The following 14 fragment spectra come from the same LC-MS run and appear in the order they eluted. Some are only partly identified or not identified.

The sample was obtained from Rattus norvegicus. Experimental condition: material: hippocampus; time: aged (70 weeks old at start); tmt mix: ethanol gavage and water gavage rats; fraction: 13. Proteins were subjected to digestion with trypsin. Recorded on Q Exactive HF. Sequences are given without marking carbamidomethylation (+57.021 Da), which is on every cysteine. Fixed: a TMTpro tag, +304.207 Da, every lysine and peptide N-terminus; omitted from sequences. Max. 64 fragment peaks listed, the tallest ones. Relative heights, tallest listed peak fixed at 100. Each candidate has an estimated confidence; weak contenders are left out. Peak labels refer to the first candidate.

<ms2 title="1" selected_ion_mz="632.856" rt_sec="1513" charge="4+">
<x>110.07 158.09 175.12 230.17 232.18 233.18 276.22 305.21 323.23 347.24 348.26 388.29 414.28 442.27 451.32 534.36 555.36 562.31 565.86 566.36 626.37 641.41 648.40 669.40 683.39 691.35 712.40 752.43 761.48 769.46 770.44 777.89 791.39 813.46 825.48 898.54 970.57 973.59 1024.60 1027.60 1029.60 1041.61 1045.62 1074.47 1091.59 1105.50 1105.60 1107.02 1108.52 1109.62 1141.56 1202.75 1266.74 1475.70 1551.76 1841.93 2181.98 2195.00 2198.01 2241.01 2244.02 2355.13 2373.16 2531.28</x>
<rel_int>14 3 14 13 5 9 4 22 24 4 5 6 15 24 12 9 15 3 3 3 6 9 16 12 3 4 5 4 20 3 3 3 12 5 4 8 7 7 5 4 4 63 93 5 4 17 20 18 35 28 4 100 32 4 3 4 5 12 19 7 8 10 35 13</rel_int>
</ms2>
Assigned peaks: no assignments
Assignment: no peptide assigned

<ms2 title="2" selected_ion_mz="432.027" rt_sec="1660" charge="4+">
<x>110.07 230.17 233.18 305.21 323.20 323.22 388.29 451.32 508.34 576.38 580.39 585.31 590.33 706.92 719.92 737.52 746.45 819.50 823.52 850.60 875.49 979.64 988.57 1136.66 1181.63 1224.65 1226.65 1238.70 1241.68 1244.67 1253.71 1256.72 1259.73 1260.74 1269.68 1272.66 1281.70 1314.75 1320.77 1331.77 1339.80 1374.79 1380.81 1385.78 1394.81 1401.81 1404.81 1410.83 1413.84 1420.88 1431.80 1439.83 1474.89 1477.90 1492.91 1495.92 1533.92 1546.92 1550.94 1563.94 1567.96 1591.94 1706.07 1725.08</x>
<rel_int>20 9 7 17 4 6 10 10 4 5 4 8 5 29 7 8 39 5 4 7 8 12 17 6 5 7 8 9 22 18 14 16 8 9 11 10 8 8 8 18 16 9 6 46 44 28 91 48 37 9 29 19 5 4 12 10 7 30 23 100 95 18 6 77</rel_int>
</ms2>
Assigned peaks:
451.32: y1
508.34: y2
875.49: y5
988.57: y6
737.52: b1
850.60: b2
1725.08: parent
110.07: H immonium
305.21: cleaved tag
Assignment: KIHTEGK
Confidence: 50%
Runners-up: none in contention

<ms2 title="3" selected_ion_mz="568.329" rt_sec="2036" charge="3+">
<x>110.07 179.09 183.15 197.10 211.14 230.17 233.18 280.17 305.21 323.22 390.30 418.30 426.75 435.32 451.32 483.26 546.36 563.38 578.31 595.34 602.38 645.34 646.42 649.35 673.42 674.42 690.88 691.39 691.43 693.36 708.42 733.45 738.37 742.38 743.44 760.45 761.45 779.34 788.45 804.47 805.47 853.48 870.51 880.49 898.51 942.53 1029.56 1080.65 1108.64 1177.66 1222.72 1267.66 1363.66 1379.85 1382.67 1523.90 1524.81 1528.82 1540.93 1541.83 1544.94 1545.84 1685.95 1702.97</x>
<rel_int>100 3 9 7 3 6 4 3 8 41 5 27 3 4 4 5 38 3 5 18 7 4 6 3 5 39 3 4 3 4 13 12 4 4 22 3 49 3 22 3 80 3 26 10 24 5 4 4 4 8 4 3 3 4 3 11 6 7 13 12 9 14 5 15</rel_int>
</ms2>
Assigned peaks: no assignments
Assignment: unknown

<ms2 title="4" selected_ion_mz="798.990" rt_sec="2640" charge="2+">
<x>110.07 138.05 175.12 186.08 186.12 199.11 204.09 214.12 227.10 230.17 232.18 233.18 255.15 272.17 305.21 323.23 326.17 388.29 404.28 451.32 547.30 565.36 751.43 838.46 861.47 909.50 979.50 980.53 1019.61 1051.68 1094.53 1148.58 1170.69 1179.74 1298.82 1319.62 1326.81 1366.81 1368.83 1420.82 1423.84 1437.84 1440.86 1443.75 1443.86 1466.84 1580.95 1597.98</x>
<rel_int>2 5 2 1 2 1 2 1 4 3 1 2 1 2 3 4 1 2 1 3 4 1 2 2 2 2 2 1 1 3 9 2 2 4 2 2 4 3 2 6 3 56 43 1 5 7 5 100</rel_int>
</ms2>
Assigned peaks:
175.12: y1
272.17: y2
547.30: y4
255.15: y2-NH3
305.21: cleaved tag
Assignment: KLAEQFPR
Confidence: 90%
Runners-up: none in contention
Matched intensity: 4%
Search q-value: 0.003

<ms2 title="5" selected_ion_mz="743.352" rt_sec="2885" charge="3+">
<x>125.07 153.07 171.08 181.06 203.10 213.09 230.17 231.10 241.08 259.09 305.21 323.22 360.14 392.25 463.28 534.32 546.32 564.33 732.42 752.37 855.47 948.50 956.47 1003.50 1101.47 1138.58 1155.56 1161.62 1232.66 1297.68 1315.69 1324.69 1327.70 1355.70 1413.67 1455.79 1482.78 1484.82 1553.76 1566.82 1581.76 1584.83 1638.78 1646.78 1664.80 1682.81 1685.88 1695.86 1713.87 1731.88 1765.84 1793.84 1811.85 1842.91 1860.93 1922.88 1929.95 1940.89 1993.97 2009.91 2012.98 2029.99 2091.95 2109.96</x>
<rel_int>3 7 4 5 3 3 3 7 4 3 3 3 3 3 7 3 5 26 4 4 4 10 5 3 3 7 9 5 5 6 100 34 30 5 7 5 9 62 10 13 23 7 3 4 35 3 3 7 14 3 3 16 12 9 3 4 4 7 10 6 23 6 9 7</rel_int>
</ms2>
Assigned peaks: no assignments
Assignment: no reliable match

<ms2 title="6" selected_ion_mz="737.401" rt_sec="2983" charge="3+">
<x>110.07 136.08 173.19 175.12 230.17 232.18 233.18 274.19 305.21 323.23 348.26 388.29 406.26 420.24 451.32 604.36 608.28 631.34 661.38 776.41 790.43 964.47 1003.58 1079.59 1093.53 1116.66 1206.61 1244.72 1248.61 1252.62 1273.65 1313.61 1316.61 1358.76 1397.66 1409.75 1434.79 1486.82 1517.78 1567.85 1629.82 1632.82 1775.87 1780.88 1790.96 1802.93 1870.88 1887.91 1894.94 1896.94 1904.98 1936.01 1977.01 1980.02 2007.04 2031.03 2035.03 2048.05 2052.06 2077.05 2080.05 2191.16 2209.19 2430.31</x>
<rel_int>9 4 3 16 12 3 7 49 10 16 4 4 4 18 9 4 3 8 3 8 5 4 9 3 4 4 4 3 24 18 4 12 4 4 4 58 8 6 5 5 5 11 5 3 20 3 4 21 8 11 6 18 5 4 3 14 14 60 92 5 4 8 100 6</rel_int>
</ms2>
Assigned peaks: no assignments
Assignment: no peptide assigned

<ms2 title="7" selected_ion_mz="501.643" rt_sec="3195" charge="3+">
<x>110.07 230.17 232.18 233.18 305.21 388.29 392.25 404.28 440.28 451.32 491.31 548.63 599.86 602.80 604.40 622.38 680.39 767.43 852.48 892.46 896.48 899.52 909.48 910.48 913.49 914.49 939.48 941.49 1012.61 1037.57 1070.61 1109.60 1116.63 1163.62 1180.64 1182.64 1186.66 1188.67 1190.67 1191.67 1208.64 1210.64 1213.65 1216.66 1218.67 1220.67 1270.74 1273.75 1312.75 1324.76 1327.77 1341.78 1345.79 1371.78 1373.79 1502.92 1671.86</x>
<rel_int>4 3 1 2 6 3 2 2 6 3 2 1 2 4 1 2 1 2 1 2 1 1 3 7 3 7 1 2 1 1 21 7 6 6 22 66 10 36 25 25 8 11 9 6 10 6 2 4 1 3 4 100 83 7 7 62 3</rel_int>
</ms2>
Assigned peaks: no assignments
Assignment: unassigned

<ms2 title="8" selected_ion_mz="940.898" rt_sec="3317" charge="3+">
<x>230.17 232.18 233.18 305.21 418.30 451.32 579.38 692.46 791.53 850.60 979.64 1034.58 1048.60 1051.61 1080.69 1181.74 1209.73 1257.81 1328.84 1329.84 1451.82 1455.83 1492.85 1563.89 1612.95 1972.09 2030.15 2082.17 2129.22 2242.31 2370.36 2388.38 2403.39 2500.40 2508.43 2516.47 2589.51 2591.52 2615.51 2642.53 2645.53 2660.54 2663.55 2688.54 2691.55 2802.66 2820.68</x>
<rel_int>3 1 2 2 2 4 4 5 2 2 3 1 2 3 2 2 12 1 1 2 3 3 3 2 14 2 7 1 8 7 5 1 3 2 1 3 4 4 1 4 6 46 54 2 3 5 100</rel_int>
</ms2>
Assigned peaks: no assignments
Assignment: unidentified

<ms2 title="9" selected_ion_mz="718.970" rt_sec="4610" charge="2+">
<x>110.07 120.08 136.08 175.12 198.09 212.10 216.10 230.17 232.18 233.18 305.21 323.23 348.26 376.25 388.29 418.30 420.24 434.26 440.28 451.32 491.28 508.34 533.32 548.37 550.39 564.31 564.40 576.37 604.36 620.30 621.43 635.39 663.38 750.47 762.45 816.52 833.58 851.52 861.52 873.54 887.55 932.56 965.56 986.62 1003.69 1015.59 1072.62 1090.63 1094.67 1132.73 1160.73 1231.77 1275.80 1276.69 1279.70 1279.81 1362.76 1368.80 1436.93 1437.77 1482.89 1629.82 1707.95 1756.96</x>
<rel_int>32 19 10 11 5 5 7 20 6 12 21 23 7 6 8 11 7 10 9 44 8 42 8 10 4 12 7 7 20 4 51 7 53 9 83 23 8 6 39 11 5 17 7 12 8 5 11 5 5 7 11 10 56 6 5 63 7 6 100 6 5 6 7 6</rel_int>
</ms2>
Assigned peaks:
451.32: y1
564.40: y2
621.43: y3
833.58: y5
1003.69: y7
434.26: b1
491.28: b2
604.36: b3
816.52: b5
873.54: b6
986.62: b7
576.37: a3
1436.93: parent
305.21: cleaved tag
Assignment: EGLLVGLK
Confidence: 70%
Runners-up: none in contention
Probably co-isolated: AMGVVVATGVNTEIGK [z=3] - y2 508.34, b3 564.31, b4 663.38, y4 750.47, b5 762.45, y5 851.52, b6 861.52, b7 932.56, y6 965.56, b9 1090.63

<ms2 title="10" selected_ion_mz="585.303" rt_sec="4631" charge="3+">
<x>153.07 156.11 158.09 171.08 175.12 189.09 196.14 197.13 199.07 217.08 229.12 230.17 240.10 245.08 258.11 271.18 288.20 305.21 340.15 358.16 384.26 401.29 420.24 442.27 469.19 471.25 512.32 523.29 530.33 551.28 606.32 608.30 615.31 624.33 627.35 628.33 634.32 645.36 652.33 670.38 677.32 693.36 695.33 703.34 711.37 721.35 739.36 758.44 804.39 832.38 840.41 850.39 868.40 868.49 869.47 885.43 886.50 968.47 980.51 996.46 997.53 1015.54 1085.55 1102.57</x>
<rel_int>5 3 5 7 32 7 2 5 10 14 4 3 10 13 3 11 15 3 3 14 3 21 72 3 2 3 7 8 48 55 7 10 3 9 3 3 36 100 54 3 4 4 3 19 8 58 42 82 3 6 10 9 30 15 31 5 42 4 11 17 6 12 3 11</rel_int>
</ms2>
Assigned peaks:
175.12: y1
288.20: y2
401.29: y3
530.33: y4
645.36: y5
758.44: y6
886.50: y7
1015.54: y8
1102.57: y9
420.24: b1
551.28: b2
652.33: b3
739.36: b4
868.40: b5
996.46: b6
158.09: y1-NH3
271.18: y2-NH3
384.26: y3-NH3
512.32: y4-H2O
627.35: y5-H2O
628.33: y5-NH3
868.49: y7-H2O
869.47: y7-NH3
997.53: y8-H2O
1085.55: y9-NH3
634.32: b3-H2O
721.35: b4-H2O
850.39: b5-H2O
523.29: a2
624.33: a3
711.37: a4
840.41: a5
968.47: a6
171.08: internal TS-H2O
189.09: internal TS
199.07: internal SE-H2O
217.08: internal SE
229.12: internal LD
240.10: internal EQ-H2O
245.08: internal DE
258.11: internal EQ
340.15: internal LDE-H2O
358.16: internal LDE
471.25: internal LDEI
305.21: cleaved tag
Assignment: DMTSEQLDEILR
Confidence: 99%
Runners-up: none in contention
Matched intensity: 90%
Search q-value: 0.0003

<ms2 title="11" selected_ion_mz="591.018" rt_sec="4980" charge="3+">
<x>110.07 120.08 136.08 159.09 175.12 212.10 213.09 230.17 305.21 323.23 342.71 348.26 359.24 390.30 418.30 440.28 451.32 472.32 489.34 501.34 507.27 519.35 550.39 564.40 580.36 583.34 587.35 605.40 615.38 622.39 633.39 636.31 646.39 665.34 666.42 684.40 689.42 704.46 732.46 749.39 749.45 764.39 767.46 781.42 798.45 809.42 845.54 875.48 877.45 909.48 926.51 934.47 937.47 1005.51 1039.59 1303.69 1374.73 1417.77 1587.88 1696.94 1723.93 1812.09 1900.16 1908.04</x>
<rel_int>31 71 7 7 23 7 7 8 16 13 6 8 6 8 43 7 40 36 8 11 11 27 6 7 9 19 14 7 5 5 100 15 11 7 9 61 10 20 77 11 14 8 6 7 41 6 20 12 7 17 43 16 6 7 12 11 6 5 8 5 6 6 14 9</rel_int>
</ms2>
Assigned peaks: no assignments
Assignment: no confident match

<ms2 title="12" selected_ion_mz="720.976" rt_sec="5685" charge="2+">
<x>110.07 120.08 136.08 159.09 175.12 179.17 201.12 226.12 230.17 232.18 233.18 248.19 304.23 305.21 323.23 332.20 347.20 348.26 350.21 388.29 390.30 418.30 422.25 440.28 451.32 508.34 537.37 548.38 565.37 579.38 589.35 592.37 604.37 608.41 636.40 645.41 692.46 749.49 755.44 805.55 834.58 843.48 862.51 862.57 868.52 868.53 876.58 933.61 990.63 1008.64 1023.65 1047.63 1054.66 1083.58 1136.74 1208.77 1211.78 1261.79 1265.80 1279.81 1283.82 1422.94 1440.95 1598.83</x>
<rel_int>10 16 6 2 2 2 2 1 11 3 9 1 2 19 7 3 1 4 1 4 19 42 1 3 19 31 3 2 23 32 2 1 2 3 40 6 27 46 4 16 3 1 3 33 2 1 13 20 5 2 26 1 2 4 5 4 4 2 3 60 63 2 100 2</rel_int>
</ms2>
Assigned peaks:
451.32: y1
508.34: y2
579.38: y3
692.46: y4
805.55: y5
876.58: y6
1023.65: y7
418.30: b1
565.37: b2
636.40: b3
749.49: b4
862.57: b5
933.61: b6
990.63: b7
390.30: a1
537.37: a2
608.41: a3
834.58: a5
1440.95: parent
332.20: internal FAL
120.08: F immonium
305.21: cleaved tag
Assignment: IFALLAGK
Confidence: 90%
Runners-up: none in contention
Matched intensity: 68%

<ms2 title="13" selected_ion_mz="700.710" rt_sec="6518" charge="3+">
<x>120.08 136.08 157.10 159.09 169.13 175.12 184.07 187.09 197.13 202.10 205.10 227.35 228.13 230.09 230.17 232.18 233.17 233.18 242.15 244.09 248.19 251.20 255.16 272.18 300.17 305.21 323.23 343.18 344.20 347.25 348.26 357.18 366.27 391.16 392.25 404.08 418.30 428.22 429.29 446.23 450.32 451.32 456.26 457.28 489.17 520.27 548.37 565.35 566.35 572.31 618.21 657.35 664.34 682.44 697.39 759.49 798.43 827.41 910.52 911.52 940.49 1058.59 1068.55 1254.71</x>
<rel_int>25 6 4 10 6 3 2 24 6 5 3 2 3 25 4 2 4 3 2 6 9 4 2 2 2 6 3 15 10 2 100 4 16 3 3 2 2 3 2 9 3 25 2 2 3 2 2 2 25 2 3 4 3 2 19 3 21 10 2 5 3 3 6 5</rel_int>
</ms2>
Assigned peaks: no assignments
Assignment: unidentified

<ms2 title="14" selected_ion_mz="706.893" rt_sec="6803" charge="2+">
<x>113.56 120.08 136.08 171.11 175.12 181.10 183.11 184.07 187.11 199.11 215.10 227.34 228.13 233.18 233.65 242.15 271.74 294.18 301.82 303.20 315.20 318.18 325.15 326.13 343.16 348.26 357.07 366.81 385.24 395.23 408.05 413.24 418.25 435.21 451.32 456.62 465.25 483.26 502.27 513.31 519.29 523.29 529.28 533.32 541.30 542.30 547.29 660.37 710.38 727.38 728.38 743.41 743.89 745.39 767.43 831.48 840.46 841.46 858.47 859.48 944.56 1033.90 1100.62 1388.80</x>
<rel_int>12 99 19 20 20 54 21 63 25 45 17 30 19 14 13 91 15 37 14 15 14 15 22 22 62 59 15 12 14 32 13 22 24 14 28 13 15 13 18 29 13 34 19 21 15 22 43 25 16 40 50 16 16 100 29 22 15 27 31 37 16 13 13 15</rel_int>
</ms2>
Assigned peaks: no assignments
Assignment: no peptide assigned